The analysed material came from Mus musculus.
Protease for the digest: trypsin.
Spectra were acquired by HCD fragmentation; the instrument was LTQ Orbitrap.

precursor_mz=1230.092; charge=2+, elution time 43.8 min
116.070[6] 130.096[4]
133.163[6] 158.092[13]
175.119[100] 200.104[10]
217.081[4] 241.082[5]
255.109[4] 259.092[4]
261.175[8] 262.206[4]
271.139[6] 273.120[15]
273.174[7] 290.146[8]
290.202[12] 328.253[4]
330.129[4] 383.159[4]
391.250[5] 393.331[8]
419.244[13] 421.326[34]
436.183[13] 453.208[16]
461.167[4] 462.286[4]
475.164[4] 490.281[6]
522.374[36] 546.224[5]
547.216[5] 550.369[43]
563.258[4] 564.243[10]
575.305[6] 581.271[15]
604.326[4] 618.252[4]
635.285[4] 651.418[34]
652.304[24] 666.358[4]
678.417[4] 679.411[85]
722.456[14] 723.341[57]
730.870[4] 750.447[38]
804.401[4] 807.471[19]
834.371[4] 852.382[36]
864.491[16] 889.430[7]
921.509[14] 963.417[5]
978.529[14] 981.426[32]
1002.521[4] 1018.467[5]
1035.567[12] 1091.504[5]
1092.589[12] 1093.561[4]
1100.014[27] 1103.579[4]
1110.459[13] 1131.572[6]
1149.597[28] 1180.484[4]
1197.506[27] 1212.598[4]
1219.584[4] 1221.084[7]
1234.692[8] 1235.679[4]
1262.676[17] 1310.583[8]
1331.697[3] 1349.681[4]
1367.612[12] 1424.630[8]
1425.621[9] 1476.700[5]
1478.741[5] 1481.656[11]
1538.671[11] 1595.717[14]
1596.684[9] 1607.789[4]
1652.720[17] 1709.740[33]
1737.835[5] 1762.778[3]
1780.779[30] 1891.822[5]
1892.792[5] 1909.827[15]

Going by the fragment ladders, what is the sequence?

Since the precursor at m/z 1230.092 has charge 2+, its neutral mass is 2458.169 Da.

y series | from C-terminus | start H2O + H+ (19.018):
y1 175.119: +156.101 = R
y2 290.146: +115.027 = D
y3 453.208: +163.062 = Y
y4 581.271: +128.063 = Q
y5 652.304: +71.033 = A
y6 723.341: +71.037 = A
y7 852.382: +129.041 = E
y8 981.426: +129.044 = E
y9 1110.459: +129.033 = E
y10 1197.506: +87.047 = S
y11 1310.583: +113.077 = L/I
y12 1367.612: +57.029 = G
y13 1424.630: +57.018 = G
y14 1481.656: +57.026 = G
y15 1538.671: +57.015 = G
y? 1652.720: +114.049 = maybe N, or G + G
y? 1709.740: +57.020 = G
y? 1780.779: +71.039 = A
y? 1909.827: +129.048 = E
How far from the last y ion to MH+? 549.35 = residues left unassigned

b series, reading in from the N-terminus, initial value a proton (1.007):
b2 261.175: +260.168 = perhaps F + L/I (order unknown)
b3 421.326: +160.151 = K(+32.06)
b4 550.369: +129.043 = E
b5 679.411: +129.042 = E
b6 750.447: +71.036 = A
b7 807.471: +57.024 = G
b8 864.491: +57.020 = G
b9 921.509: +57.018 = G
b10 978.529: +57.020 = G
b11 1035.567: +57.038 = G
b12 1092.589: +57.022 = G
b13 1149.597: +57.008 = G
b14 1262.676: +113.079 = L/I
b16 1478.741: +216.065 = perhaps D + T, or E + S (order unknown)
b17 1607.789: +129.048 = E

Sequence with mass gaps: [260.168]K[Dimethyl:2H(4)]EEAGGGGGGGLSEEEAAQYDR. L is written for L/I.

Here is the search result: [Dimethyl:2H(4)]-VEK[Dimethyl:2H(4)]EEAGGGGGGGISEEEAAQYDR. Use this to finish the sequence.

260.168 Da is [Dimethyl:2H(4)]-VE, whose residues add up to 260.167.
The whole peptide comes to 2458.170 Da, against 2458.169 measured.

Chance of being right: 0.90
Identified fragments: [(175.119, "y1"), (290.146, "y2"), (453.208, "y3"), (581.271, "y4"), (652.304, "y5"), (723.341, "y6"), (852.382, "y7"), (981.426, "y8"), (1110.459, "y9"), (1197.506, "y10"), (1310.583, "y11"), (1367.612, "y12"), (1424.630, "y13"), (1481.656, "y14"), (1538.671, "y15"), (1595.717, "y16"), (1652.720, "y17"), (1709.740, "y18"), (1780.779, "y19"), (1909.827, "y20"), (1100.014, "y22 2+"), (261.175, "b2"), (421.326, "b3"), (550.369, "b4"), (679.411, "b5"), (750.447, "b6"), (807.471, "b7"), (864.491, "b8"), (921.509, "b9"), (978.529, "b10"), (1035.567, "b11"), (1092.589, "b12"), (1149.597, "b13"), (575.305, "b13 2+"), (1262.676, "b14"), (1478.741, "b16"), (1607.789, "b17"), (804.401, "b17 2+"), (158.092, "y1-NH3"), (273.120, "y2-NH3"), (436.183, "y3-NH3"), (563.258, "y4-H2O"), (564.243, "y4-NH3"), (635.285, "y5-NH3"), (834.371, "y7-H2O"), (963.417, "y8-H2O"), (1180.484, "y10-NH3"), (1762.778, "y19-H2O"), (1891.822, "y20-H2O"), (1892.792, "y20-NH3"), (1091.504, "y22-NH3 2+"), (1131.572, "b13-H2O"), (1331.697, "b15-H2O"), (666.358, "b15-H2O 2+"), (730.870, "b16-H2O 2+"), (393.331, "a3"), (522.374, "a4"), (651.418, "a5"), (722.456, "a6"), (1234.692, "a14"), (1221.084, "parent-H2O 2+"), (200.104, "int AQ"), (217.081, "int SE"), (241.082, "int EE-H2O"), (259.092, "int EE"), (262.206, "int EK[Dimethyl:2H(4)]-CO"), (271.139, "int AAQ"), (290.202, "int EK[Dimethyl:2H(4)]"), (330.129, "int EEA"), (419.244, "int EK[Dimethyl:2H(4)]E"), (475.164, "int SEEE"), (490.281, "int K[Dimethyl:2H(4)]EEA")]